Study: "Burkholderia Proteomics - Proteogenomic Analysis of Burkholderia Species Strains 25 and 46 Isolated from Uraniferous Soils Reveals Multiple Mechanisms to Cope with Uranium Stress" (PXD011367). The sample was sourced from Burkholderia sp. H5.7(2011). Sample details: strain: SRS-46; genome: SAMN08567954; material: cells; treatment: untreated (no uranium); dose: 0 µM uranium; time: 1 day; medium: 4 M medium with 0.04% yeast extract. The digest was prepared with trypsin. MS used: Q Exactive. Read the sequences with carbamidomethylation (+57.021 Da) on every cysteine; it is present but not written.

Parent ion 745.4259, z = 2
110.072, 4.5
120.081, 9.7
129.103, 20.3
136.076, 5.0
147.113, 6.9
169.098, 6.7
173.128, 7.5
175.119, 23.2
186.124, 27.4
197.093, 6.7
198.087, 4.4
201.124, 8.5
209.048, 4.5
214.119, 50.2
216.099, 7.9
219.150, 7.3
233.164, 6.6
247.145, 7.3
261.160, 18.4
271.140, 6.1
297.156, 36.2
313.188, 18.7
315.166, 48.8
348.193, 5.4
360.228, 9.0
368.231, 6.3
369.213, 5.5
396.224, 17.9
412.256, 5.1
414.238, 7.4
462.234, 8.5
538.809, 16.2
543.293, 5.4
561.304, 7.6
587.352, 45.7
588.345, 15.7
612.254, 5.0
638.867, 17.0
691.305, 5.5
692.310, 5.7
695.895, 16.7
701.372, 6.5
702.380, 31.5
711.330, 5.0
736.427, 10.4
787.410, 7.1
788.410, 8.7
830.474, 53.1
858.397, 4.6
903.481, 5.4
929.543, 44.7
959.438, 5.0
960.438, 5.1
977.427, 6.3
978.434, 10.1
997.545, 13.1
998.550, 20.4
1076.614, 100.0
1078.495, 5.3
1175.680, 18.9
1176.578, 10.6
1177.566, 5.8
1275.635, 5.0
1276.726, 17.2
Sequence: VNTVFVKDGLLER
Estimated probability: 99%
Elemental formula: C67H112N18O20
Calculated monoisotopic mass: 1488.8300 Da
Explained intensity: 71%
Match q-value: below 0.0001
Residues whose order the peaks leave open: G9-E12
Assigned peaks:
175.119: y1
587.352: y5
702.380: y6
830.474: y7
929.543: y8
1076.614: y9
538.809: y9^2+
1175.680: y10
588.345: y10^2+
1276.726: y11
638.867: y11^2+
695.895: y12^2+
214.119: b2
315.166: b3
414.238: b4
561.304: b5
197.093: b2-NH3
297.156: b3-H2O
396.224: b4-H2O
543.293: b5-H2O
186.124: a2
173.128: int(TV-CO)
198.087: int(NT-H2O)
201.124: int(TV)
216.099: int(NT)
219.150: int(VF-CO)
247.145: int(VF)
348.193: int(TVF)
462.234: int(NTVF)
120.081: imm(F)